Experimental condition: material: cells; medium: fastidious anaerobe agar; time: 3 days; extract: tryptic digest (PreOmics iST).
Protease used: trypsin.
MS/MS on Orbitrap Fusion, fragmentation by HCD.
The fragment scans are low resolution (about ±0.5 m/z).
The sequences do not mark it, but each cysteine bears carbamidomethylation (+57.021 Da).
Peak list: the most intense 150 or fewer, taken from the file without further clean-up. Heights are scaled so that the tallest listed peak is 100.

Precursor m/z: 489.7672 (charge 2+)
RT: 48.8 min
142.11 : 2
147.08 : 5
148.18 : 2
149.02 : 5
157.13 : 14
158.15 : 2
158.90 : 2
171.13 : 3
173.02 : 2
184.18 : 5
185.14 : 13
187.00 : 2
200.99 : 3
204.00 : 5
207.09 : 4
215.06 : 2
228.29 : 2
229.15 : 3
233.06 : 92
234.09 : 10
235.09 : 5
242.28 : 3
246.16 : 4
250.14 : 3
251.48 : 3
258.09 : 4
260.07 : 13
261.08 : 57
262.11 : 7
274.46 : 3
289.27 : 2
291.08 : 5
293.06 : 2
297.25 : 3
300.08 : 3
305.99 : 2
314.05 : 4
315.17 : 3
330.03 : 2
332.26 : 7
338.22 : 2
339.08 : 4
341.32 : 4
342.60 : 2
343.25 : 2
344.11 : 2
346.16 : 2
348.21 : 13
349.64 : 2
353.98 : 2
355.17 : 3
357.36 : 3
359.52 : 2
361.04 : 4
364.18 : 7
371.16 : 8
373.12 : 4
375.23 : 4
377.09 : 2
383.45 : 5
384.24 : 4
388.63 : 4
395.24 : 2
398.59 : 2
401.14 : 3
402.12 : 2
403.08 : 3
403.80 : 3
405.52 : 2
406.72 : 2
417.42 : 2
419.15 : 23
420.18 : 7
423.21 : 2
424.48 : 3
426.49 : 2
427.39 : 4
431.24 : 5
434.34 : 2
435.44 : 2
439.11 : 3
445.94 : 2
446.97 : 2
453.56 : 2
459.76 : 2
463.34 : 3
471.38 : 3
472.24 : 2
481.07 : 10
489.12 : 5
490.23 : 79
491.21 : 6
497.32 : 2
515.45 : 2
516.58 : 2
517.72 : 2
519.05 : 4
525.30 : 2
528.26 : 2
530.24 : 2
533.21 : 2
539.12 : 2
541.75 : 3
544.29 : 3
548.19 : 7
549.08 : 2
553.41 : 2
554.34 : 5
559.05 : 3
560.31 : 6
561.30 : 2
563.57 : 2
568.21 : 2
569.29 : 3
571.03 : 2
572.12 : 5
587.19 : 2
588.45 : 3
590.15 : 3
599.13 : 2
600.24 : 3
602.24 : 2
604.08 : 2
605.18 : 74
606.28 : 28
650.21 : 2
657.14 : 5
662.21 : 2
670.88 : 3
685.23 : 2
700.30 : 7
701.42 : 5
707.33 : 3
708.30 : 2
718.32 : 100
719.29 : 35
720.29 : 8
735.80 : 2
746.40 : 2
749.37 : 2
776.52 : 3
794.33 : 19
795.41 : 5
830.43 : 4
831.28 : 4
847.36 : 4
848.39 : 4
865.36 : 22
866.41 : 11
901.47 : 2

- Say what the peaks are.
  147.08 (y1 +K), 204.00 (y2 +G), 291.08 (y3 +S), 348.21 (y4 +G), 419.15 (y5 +A), 548.19 (y6 +E), 605.18 (y7 +G), 718.32 (y8 +L), 865.36 (y9 +F), 261.08 (b2 +LF), 431.24 (b4 +LG), 560.31 (b5 +E), 187.00 (y2-NH3), 401.14 (y5-H2O), 700.30 (y8-H2O), 847.36 (y9-H2O), 848.39 (y9-NH3), 233.06 (a2), 346.16 (a3), 420.18 (y5 iso1), 549.08 (y6 iso1), 561.30 (b5 iso1), 606.28 (y7 iso1), 719.29 (y8 iso1), 866.41 (y9 iso1)

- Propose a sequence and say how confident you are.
  LFLGEAGSGK
Reliability: confident

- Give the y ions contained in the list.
  y1, y2, y3, y4, y5, y6, y7, y8 and y9.

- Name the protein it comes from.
  Uncharacterized protein (HMPREF0389_00486, D6GSC9), residues 4 to 13.

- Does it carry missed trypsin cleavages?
  There are none.